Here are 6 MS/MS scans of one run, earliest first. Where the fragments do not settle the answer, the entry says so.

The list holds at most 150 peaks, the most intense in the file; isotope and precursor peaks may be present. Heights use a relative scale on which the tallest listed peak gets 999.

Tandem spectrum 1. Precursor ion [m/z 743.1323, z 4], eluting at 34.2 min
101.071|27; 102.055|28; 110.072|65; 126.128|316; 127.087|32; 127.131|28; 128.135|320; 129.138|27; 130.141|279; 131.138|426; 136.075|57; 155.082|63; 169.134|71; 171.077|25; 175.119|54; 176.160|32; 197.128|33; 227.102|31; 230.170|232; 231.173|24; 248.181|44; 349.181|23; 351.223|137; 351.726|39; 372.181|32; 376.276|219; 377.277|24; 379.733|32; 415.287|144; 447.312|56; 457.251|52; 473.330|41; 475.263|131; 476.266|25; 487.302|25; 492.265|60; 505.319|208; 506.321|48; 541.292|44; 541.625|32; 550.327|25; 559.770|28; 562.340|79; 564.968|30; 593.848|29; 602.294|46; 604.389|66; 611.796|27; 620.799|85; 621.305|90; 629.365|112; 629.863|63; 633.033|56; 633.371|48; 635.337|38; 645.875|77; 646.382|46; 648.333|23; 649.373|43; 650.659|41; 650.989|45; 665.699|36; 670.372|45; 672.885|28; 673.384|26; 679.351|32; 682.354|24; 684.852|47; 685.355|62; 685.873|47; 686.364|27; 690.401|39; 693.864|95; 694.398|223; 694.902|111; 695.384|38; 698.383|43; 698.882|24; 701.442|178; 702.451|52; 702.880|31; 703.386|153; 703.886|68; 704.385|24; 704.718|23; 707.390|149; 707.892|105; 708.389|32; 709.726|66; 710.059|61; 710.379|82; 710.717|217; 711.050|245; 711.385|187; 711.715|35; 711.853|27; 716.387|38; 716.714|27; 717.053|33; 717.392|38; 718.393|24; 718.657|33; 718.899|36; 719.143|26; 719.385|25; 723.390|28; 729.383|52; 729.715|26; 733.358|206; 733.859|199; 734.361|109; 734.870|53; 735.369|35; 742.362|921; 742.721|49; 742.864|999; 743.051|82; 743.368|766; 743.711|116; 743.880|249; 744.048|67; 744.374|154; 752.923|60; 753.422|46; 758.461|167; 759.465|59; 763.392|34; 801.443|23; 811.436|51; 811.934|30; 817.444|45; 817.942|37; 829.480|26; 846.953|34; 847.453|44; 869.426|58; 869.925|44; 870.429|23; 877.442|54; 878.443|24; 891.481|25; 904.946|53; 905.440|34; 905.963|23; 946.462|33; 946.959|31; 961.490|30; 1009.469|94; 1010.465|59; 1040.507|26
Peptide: [TMT6plex]-SEK[TMT6plex]PAQSASS[Phospho]PEATSGSAGPVEK[TMT6plex], probable, 90%; alternatively [TMT6plex]-SEK[TMT6plex]PAQSAS[Phospho]SPEATSGSAGPVEK[TMT6plex], outside chance, 5%
Positional isomers that this scan does not fully resolve.
Modifications: a TMT 6/10/11-plex tag on the N-terminus, a TMT 6/10/11-plex tag on K3, phosphorylation on S10 and a TMT 6/10/11-plex tag on K23; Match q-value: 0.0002; Taxon: Mus musculus; Observed mass: 2968.500 Da; Order not fixed by the main ion series: S1-Q6, S10-E12, T14-A18
Fragment ions under the best match: 131.138 tag reporter; 128.135 tag reporter; 126.128 tag reporter; 130.141 tag reporter; 230.170 tag ion; 376.276 y1; 505.319 y2; 701.442 y4; 758.461 y5; 707.390 b10-H3PO4^2; 351.223 y4^2; 629.365 b8^2; 707.892 b10-H3PO4^2 iso1; 604.389 y3; 629.863 b8^2 iso1; 759.465 y5 iso1; 869.426 b12^2; 904.946 b13^2; 702.451 y4 iso1; 506.321 y2 iso1; 869.925 b12^2 iso1; 351.726 y4^2 iso1; 905.440 b13^2 iso1; 946.462 b14-H2O^2; 379.733 y5^2; 708.389 b10-H3PO4^2 iso2; 946.959 b14-H2O^2 iso1; 593.848 b7^2; 127.131 tag reporter; 672.885 b9^2; 102.055 imm E; 101.071 imm Q; 129.138 tag reporter; 673.384 b9^2 iso1; 550.327 b6^2; 487.302 y2-H2O; 231.173 tag ion iso1; 377.277 y1 iso1; 870.429 b12^2 iso2

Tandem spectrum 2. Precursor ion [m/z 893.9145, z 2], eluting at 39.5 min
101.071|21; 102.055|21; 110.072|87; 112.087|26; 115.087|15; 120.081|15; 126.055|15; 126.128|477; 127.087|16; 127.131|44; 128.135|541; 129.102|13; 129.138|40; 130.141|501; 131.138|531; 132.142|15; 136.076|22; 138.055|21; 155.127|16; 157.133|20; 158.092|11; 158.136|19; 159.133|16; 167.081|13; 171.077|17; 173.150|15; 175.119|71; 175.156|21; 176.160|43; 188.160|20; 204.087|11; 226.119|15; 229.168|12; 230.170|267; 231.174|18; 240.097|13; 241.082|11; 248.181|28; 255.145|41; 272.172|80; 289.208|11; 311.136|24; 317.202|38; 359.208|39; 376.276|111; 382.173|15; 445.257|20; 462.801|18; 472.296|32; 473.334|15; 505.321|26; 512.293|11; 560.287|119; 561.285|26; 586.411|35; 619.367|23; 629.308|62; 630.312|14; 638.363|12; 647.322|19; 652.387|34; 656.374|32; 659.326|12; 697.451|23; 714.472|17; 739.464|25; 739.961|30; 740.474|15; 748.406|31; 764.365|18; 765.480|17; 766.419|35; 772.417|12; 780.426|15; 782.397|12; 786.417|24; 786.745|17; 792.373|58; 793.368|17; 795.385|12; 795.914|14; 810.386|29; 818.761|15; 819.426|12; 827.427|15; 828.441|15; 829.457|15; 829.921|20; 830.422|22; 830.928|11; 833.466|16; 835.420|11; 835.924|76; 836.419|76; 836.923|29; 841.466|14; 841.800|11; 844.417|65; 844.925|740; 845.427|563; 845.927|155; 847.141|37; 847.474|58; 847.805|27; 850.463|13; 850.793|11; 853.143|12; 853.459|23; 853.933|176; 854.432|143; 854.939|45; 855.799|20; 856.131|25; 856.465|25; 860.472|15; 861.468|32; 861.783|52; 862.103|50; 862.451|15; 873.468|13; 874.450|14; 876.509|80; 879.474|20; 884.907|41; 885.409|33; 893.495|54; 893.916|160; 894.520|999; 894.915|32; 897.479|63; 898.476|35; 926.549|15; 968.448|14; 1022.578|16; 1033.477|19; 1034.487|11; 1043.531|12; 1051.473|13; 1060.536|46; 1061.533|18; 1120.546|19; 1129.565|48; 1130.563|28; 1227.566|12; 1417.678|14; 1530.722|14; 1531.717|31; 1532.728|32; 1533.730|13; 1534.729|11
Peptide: [TMT6plex]-SQDS[Phospho]YPGSPSLSPR, favoured, 65%; alternatively [TMT6plex]-SQDSYPGS[Phospho]PSLSPR, outside chance, 35%
Positional isomers that this scan does not fully resolve.
Taxon: Mus musculus; Observed mass: 1785.814 Da
Fragment ions under the best match: 844.925 p-H3PO4^2; 845.427 p-H3PO4^2 iso1; 128.135 tag reporter; 131.138 tag reporter; 130.141 tag reporter; 126.128 tag reporter; 230.170 tag ion; 893.916 p^2; 845.927 p-H3PO4^2 iso2; 560.287 b3; 272.172 y2; 175.119 y1; 897.479 y9; 629.308 b4-H3PO4; 792.373 b5-H3PO4; 1129.565 y11-H3PO4; 1060.536 y10; 127.131 tag reporter; 884.907 p-H2O^2; 255.145 y2-NH3; 129.138 tag reporter; 359.208 y3; 317.202 b1; 898.476 y9 iso1; 885.409 p-H2O^2 iso1; 656.374 y6; 1130.563 y11-H3PO4 iso1; 112.087 imm R-NH3; 136.076 imm Y; 101.071 imm Q; 879.474 y9-H2O; 445.257 b2; 1033.477 b8-H3PO4; 231.174 tag ion iso1; 1061.533 y10 iso1; 132.142 tag reporter iso1; 1417.678 b12-H3PO4; 630.312 b4-H3PO4 iso1; 638.363 y6-H2O; 289.208 a1; 158.092 y1-NH3; 1034.487 b8-H3PO4 iso1

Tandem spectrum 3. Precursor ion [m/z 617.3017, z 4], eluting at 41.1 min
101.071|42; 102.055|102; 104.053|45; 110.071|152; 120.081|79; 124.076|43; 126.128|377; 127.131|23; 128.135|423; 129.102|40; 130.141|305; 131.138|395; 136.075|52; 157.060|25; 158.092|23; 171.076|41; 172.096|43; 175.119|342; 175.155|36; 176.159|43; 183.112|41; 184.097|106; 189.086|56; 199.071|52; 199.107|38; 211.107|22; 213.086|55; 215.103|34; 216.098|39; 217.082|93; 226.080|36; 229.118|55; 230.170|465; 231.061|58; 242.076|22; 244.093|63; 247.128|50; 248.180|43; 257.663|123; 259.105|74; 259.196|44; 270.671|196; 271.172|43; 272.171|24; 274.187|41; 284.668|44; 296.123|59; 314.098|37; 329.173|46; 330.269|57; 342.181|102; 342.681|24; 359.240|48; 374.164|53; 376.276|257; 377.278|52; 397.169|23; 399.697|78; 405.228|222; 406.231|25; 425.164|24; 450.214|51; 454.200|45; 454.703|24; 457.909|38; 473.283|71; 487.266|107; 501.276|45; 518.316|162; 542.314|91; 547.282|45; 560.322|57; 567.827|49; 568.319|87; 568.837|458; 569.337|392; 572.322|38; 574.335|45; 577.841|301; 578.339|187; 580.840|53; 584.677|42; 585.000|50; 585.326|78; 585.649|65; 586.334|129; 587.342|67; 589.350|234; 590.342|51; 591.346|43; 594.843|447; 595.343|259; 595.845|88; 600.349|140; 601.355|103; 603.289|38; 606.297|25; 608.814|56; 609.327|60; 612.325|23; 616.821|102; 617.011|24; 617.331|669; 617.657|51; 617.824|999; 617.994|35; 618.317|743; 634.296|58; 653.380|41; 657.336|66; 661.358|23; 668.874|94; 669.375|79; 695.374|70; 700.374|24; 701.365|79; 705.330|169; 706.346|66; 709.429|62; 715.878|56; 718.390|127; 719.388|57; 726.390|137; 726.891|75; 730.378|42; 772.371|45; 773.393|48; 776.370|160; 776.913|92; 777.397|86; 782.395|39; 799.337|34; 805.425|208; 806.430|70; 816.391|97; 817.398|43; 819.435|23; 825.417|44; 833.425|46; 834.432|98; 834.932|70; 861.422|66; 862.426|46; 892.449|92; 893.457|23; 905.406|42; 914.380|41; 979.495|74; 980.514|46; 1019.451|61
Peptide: [TMT6plex]-S[Phospho]TSVDDTDK[TMT6plex]SSSEAIMVR, uncertain, 45%; alternatively [TMT6plex]-ST[Phospho]SVDDTDK[TMT6plex]SSSEAIMVR, outside chance, 25%; alternatively [TMT6plex]-STS[Phospho]VDDTDK[TMT6plex]SSSEAIMVR, outside chance, 25%
Positional isomers that this scan does not fully resolve.
Taxon: Mus musculus; Observed mass: 2465.178 Da
Fragment ions under the best match: 230.170 tag ion; 128.135 tag reporter; 131.138 tag reporter; 126.128 tag reporter; 175.119 y1; 130.141 tag reporter; 589.350 y5; 405.228 y3; 805.425 y7; 518.316 y4; 726.390 y11^2; 586.334 b4-H3PO4; 718.390 y6; 487.266 b3-H3PO4; 102.055 imm E; 834.432 y13^2; 816.391 b6-H3PO4; 668.874 y10^2; 892.449 y8; 776.913 y12^2; 542.314 internal-DK[TMT6plex]S-H2O; 669.375 y10^2 iso1; 701.365 b5-H3PO4; 726.891 y11^2 iso1; 979.495 y9; 695.374 b9-H3PO4^2; 834.932 y13^2 iso1; 806.430 y7 iso1; 587.342 b4-H3PO4 iso1; 719.388 y6 iso1; 560.322 internal-DK[TMT6plex]S; 574.335 internal-TDK[TMT6plex]; 104.053 imm M; 825.417 y13-H2O^2; 817.398 b6-H3PO4 iso1; 914.380 b6; 274.187 y2; 782.395 b11-H3PO4^2; 572.322 y5-NH3; 799.337 b5; 406.231 y3 iso1; 700.374 y6-H2O; 397.169 b1; 127.131 tag reporter; 893.457 y8 iso1; 158.092 y1-NH3

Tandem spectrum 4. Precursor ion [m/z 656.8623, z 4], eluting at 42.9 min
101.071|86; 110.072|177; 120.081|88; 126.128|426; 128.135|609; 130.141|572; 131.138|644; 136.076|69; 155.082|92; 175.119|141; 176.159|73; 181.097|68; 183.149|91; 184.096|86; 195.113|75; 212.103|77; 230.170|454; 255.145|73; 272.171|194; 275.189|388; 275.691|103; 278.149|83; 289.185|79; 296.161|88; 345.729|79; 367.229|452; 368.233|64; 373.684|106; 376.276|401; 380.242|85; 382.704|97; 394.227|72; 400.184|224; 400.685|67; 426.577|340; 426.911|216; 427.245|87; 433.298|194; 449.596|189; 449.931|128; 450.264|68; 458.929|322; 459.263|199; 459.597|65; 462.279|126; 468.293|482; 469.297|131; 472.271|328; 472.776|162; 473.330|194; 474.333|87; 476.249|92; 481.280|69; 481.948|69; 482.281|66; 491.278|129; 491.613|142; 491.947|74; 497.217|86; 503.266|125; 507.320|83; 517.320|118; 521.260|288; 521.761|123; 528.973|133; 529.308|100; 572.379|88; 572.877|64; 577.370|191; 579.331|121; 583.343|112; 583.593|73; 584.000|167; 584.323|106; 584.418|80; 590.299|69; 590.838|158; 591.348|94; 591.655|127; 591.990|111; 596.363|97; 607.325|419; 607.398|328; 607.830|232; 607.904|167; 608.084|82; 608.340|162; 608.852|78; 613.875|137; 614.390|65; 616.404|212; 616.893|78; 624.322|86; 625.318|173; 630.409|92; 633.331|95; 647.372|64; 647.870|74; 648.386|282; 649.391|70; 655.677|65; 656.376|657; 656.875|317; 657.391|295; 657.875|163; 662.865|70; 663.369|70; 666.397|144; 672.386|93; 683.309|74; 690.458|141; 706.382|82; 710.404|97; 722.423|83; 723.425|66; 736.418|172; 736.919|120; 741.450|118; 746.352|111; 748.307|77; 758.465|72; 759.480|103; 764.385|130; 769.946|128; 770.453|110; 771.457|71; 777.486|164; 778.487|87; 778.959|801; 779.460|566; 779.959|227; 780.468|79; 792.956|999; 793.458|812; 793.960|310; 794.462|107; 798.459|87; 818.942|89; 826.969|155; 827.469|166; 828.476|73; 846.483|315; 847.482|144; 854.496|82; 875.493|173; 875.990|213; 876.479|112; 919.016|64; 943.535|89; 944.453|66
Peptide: [TMT6plex]-HPLLSPGGPQSPLRGS[Phospho]TGSLK[TMT6plex], uncertain, 40%; alternatively [TMT6plex]-HPLLSPGGPQSPLRGST[Phospho]GSLK[TMT6plex], outside chance, 25%; alternatively [TMT6plex]-HPLLSPGGPQSPLRGSTGS[Phospho]LK[TMT6plex], outside chance, 20%; alternatively [TMT6plex]-HPLLSPGGPQS[Phospho]PLRGSTGSLK[TMT6plex], outside chance, 5%
Positional isomers that this scan does not fully resolve.
Taxon: Mus musculus; Observed mass: 2623.420 Da
Fragment ions under the best match: 131.138 tag reporter; 128.135 tag reporter; 130.141 tag reporter; 230.170 tag ion; 367.229 b1; 126.128 tag reporter; 376.276 y1; 875.990 y16-H3PO4^2 iso1; 577.370 b3; 110.072 imm H; 875.493 y16-H3PO4^2; 827.469 y15-H3PO4^2 iso1; 777.486 b5; 826.969 y15-H3PO4^2; 690.458 b4; 613.875 y10-H3PO4^2; 769.946 y13-H3PO4^2; 770.453 y13-H3PO4^2 iso1; 759.480 b5-H2O; 818.942 y13^2; 798.459 y14-H3PO4^2; 778.487 b5 iso1; 101.071 imm Q; 380.242 b5-H2O^2; 706.382 y11^2; 289.185 b3^2; 345.729 b4^2; 663.369 y10^2 iso1; 662.865 y10^2; 919.016 y17-H3PO4^2; 368.233 b1 iso1

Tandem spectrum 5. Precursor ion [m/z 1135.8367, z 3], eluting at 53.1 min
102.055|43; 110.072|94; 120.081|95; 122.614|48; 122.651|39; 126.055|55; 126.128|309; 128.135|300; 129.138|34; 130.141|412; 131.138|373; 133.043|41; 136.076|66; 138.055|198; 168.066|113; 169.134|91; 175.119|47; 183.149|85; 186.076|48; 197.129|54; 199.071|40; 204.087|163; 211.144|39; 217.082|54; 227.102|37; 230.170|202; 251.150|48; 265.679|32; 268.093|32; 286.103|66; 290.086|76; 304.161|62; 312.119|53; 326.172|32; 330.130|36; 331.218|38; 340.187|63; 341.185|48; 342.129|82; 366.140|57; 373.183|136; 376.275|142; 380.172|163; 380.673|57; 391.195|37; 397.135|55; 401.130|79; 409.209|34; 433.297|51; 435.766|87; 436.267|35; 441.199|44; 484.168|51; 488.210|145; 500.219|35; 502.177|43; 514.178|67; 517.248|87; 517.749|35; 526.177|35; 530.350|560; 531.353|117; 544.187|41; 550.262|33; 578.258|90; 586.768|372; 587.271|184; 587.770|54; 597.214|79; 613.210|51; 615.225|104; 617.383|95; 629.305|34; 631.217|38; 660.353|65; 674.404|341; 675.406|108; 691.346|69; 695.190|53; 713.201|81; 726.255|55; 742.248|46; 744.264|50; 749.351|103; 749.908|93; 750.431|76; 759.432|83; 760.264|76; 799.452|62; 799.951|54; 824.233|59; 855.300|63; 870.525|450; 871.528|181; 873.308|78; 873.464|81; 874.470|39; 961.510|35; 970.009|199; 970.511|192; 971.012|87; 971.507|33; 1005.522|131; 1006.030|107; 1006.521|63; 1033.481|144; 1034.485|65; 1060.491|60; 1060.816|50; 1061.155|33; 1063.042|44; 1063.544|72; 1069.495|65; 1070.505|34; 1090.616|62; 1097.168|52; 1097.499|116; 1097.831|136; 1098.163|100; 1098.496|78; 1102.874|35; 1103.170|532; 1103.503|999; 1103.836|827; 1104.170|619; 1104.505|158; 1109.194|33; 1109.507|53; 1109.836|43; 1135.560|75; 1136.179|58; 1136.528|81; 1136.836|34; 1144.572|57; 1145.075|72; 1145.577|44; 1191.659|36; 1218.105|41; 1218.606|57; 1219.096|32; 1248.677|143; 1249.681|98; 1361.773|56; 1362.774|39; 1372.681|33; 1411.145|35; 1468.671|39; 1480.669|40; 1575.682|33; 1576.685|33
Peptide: [Acetyl]-ASES[Phospho]DTEEFYDAPEDVHLGTGYPVGSPGK[TMT6plex], probable, 85%; alternatively [Acetyl]-ASESDT[Phospho]EEFYDAPEDVHLGTGYPVGSPGK[TMT6plex], outside chance, 10%; alternatively [Acetyl]-AS[Phospho]ESDTEEFYDAPEDVHLGTGYPVGSPGK[TMT6plex], outside chance, 5%
Positional isomers that this scan does not fully resolve.
Modifications: acetylation on the N-terminus, phosphorylation on S4 and a TMT 6/10/11-plex tag on K29; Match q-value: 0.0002; Taxon: Mus musculus; Observed mass: 3404.488 Da; Order not fixed by the main ion series: A1-E3, S4-T6, P13-D15, G21-Y22, P23-V24
Fragment ions under the best match: 1103.503 p-H3PO4^3 iso1; 1103.836 p-H3PO4^3 iso2; 1104.170 p-H3PO4^3 iso3; 530.350 y3; 1103.170 p-H3PO4^3; 870.525 y7; 130.141 tag reporter; 131.138 tag reporter; 674.404 y5; 126.128 tag reporter; 128.135 tag reporter; 230.170 tag ion; 970.009 y17^2; 970.511 y17^2 iso1; 871.528 y7 iso1; 1248.677 y11; 376.275 y1; 1005.522 y18^2; 531.353 y3 iso1; 675.406 y5 iso1; 1006.030 y18^2 iso1; 615.225 b6-H3PO4; 1249.681 y11 iso1; 120.081 imm F; 617.383 y4; 110.072 imm H; 749.908 y13^2; 169.134 internal-PV-CO; 578.258 internal-PEDVH; 435.766 y7^2; 971.012 y17^2 iso2; 342.129 internal-PED; 713.201 b6; 873.308 b8-H3PO4; 1145.075 y20^2 iso1; 1063.544 y19^2 iso1; 514.178 b5-H3PO4; 136.076 imm Y; 1090.616 y9; 799.452 y14^2; 824.233 b7-H2O; 1218.606 y21^2 iso1; 1144.572 y20^2; 1361.773 y12; 197.129 internal-PV; 217.082 internal-SE; 799.951 y14^2 iso1; 695.190 b6-H2O; 312.119 b3-H2O; 433.297 y2; 744.264 b7-H3PO4; 341.185 internal-PVGS; 251.150 internal-HL; 1063.042 y19^2; 441.199 internal-PEDV; 1145.577 y20^2 iso2; 102.055 imm E; 1218.105 y21^2; 199.071 internal-SE-H2O; 1362.774 y12 iso1; 227.102 internal-PE; 1191.659 y10; 330.130 b3; 436.267 y7^2 iso1; 129.138 tag reporter; 971.507 y17^2 iso3; 265.679 y3^2

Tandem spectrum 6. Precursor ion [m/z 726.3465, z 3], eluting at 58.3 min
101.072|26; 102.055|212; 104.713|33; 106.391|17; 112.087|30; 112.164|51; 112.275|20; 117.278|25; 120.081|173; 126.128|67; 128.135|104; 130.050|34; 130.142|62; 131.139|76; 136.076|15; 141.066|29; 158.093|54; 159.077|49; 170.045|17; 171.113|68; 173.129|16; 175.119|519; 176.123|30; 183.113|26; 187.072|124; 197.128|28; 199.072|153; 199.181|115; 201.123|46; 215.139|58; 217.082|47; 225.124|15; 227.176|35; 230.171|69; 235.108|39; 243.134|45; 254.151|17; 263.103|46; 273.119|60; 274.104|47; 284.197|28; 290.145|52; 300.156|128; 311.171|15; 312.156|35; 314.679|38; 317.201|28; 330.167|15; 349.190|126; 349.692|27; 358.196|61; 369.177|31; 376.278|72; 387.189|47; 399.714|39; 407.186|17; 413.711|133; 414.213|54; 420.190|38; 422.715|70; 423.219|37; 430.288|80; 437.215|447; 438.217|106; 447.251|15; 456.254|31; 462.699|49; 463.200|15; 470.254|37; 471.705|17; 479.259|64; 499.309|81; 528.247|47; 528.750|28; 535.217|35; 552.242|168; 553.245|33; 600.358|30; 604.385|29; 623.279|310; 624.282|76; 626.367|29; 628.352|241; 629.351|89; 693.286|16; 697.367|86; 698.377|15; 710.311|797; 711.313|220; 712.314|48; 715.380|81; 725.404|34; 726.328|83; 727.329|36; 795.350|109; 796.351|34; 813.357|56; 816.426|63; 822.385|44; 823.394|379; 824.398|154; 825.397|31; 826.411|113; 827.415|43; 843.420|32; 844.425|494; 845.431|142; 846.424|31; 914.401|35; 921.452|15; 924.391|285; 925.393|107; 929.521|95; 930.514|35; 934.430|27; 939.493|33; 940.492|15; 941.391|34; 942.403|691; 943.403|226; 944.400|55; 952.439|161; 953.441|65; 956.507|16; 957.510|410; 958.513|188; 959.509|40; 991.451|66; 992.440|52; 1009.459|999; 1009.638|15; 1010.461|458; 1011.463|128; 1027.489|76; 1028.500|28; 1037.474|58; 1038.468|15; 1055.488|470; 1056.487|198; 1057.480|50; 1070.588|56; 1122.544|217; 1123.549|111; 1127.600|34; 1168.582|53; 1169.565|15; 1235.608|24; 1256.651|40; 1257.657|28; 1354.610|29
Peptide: [TMT6plex]-SLS[Phospho]ESELIGELSADFDR, secure, 99%
Modifications: a TMT 6/10/11-plex tag on the N-terminus and phosphorylation on S3; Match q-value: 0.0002; Taxon: Mus musculus; Observed mass: 2176.018 Da; Order not fixed by the main ion series: S3-S5
Fragment ions: 1009.459 y9; 710.311 y6; 942.403 b6; 175.119 y1; 844.425 b6-H3PO4; 1055.488 b7; 1010.461 y9 iso1; 437.215 y3; 957.510 b7-H3PO4; 823.394 y7; 623.279 y5; 924.391 b6-H2O; 628.352 b4-H3PO4; 943.403 b6 iso1; 711.313 y6 iso1; 1122.544 y10; 102.055 imm E; 1056.487 b7 iso1; 958.513 b7-H3PO4 iso1; 120.081 imm F; 552.242 y4; 952.439 y8; 824.398 y7 iso1; 199.072 internal-ES-H2O; 845.431 b6-H3PO4 iso1; 300.156 internal-IGE; 1011.463 y9 iso2; 187.072 internal-GE; 199.181 internal-LI-CO; 1123.549 y10 iso1; 795.350 b5-H2O; 925.393 b6-H2O iso1; 438.217 y3 iso1; 128.135 tag reporter; 629.351 b4-H3PO4 iso1; 499.309 b3-H3PO4; 715.380 b5-H3PO4; 430.288 b2; 131.139 tag reporter; 1027.489 a7; 624.282 y5 iso1; 230.171 tag ion; 171.113 internal-IG; 126.128 tag reporter; 991.451 y9-H2O; 953.441 y8 iso1; 130.142 tag reporter; 273.119 y2-NH3; 1037.474 b7-H2O; 215.139 internal-EL-CO; 1070.588 b8-H3PO4; 813.357 b5; 944.400 b6 iso2; 158.093 y1-NH3; 1168.582 b8; 290.145 y2; 992.440 y9-NH3; 159.077 internal-SA; 712.314 y6 iso2; 387.189 internal-GELS; 274.104 internal-SAD; 217.082 internal-ES; 263.103 internal-DF; 201.123 internal-LS; 243.134 internal-EL; 1256.651 b10-H3PO4; 959.509 b7-H3PO4 iso2; 235.108 internal-DF-CO; 420.190 y3-NH3; 312.156 internal-SEL-H2O; 227.176 internal-LI; 535.217 y4-NH3; 796.351 b5-H2O iso1; 553.245 y4 iso1; 825.397 y7 iso2; 112.087 imm R-NH3; 176.123 y1 iso1; 141.066 internal-SA-H2O; 284.197 internal-LIG; 1257.657 b10-H3PO4 iso1; 1028.500 a7 iso1; 317.201 b1; 934.430 y8-H2O; 183.113 internal-LS-H2O; 693.286 y6-NH3; 173.129 internal-LS-CO; 225.124 internal-EL-H2O; 1038.468 b7-H2O iso1; 330.167 internal-SEL

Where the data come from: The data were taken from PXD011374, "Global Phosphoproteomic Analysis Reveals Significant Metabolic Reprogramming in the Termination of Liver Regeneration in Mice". The sample analysed here came from Mus musculus. The enzyme used for digestion was trypsin. Peptides were fragmented with HCD and the spectra were recorded on Q Exactive Plus.